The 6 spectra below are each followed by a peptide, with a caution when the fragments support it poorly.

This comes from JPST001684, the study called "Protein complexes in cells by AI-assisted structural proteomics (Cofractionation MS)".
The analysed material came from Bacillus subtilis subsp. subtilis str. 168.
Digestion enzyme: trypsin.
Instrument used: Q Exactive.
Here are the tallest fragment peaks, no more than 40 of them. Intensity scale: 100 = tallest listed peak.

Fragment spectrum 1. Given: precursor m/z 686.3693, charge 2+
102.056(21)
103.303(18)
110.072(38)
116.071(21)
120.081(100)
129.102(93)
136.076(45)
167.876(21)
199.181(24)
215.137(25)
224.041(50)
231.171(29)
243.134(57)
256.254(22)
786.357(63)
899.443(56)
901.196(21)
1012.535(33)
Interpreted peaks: 102.056 immonium E; 231.171 y2; 786.357 b8; 899.443 b9; 1012.535 b10
Peptide candidates:
  R[Methyl]GDGAPM[Oxidation]AIIELV 20%
  RGD[Methyl]GAPM[Oxidation]AIIELV 15%
  something else 65%

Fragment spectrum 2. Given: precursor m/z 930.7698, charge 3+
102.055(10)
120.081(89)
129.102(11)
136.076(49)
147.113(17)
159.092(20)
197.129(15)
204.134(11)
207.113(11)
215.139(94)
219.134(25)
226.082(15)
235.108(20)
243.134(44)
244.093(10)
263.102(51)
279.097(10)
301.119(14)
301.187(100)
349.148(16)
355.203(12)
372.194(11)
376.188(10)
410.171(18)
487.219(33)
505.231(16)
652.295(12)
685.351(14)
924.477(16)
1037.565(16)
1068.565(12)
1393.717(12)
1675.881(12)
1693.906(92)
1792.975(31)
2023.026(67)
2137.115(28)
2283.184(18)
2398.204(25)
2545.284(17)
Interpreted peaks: -
Peptide candidates: none found

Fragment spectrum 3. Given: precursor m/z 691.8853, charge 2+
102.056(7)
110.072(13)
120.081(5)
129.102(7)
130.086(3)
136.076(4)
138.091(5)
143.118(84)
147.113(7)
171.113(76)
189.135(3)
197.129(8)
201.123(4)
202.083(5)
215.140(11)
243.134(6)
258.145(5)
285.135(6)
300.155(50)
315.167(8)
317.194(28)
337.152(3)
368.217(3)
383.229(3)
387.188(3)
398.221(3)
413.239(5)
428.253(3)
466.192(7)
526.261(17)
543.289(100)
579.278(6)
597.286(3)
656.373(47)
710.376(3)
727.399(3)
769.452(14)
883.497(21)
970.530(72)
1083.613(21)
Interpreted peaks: 102.056 immonium E; 143.118 a2; 171.113 b2; 189.135 y1; 201.123 int. IS; 202.083 int. SN; 215.140 int. IE-CO; 243.134 int. IE; 300.155 b3; 315.167 int. ISN; 317.194 y2; 413.239 b4; 428.253 int. ISNL; 526.261 y4-NH3; 543.289 y4; 597.286 b6-NH3; 656.373 y5; 710.376 b7-NH3; 727.399 b7; 769.452 y6; 883.497 y7; 970.530 y8; 1083.613 y9
Peptide candidates:
  GIEISNLLPEQR[Methyl] 85%
  something else 15%

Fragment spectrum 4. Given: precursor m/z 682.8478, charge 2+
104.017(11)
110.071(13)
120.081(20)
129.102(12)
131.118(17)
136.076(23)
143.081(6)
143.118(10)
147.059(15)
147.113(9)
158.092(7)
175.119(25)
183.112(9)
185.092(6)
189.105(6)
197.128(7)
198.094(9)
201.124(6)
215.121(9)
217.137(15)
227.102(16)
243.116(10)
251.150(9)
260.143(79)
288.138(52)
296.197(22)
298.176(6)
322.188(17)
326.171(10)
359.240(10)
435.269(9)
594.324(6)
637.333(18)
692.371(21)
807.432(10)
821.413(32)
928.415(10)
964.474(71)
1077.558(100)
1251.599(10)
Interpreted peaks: 120.081 immonium F; 158.092 y1-NH3; 175.119 y1; 260.143 a2; 288.138 b2; 322.188 y2; 435.269 y3; 692.371 y5; 821.413 y6; 964.474 y7; 1077.558 y8; 1251.599 y9
Peptide candidates:
  LC[+71.0371]LE[+14.0157]EQEIFR 40%
  something else 60%

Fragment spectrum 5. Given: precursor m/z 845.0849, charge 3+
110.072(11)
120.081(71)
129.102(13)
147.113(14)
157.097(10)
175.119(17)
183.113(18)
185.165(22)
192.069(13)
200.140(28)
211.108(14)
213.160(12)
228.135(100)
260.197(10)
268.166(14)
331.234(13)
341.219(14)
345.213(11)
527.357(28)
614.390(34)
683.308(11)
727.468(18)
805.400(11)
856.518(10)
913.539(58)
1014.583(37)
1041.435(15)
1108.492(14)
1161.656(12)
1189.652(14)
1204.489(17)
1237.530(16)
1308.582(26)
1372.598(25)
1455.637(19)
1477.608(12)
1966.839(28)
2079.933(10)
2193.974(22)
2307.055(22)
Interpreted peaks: 110.072 immonium H; 120.081 immonium F; 129.102 a2; 147.113 y1; 157.097 b2; 200.140 a3; 228.135 b3; 260.197 y2; 268.166 int. PVA; 331.234 y3; 527.357 y5; 614.390 y6; 727.468 y7; 856.518 y8; 913.539 y9; 1014.583 y10; 1161.656 y11; 1372.598 b13
Peptide candidates:
  VGAQNMHFEE[Methyl]SGAFTGEISPVALK 40%
  VGAQNMHFE[Methyl]ESGAFTGEISPVALK 40%
  something else 20%

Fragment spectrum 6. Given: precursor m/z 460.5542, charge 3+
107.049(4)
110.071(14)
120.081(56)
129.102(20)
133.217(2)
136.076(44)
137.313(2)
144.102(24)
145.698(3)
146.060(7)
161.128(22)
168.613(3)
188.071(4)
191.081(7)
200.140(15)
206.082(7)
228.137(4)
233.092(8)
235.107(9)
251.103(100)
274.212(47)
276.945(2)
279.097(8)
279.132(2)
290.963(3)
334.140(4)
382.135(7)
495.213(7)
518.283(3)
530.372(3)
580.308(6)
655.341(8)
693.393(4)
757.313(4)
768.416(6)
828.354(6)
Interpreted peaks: -
Peptide candidates: unassigned